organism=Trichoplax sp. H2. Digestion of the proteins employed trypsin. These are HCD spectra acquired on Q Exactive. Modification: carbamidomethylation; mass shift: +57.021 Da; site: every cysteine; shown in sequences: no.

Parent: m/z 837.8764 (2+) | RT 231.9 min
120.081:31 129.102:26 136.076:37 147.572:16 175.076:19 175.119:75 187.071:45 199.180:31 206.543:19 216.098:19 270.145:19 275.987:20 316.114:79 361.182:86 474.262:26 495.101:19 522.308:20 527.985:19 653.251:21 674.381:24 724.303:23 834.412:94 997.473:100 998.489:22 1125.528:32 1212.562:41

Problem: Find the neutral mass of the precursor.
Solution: Computed: 1673.738 Da. Method: (m/z − 1.00728) × 2.

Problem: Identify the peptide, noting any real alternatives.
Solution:
  ADEFSQYCSILGER, high

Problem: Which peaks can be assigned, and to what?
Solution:
120.081	imm(F)
136.076	imm(Y)
175.119	y1
187.071	b2
216.098	internal SQ
316.114	b3
361.182	y3
474.262	y4
674.381	y6
834.412	y7
997.473	y8
1125.528	y9
1212.562	y10

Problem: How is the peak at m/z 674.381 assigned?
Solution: It is y6 at m/z 674.381: the last 6 residues (SILGER), charge 1+.

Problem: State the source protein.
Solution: Sec16 Sec23-binding domain-containing protein (TRIADDRAFT_64202, B3S631, Trichoplax adhaerens), residues 533 to 546.

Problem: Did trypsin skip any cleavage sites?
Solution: No, none.

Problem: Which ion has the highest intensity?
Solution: What appears at m/z 997.473 is y8, namely the last 8 residues (YCSILGER), charge 1+.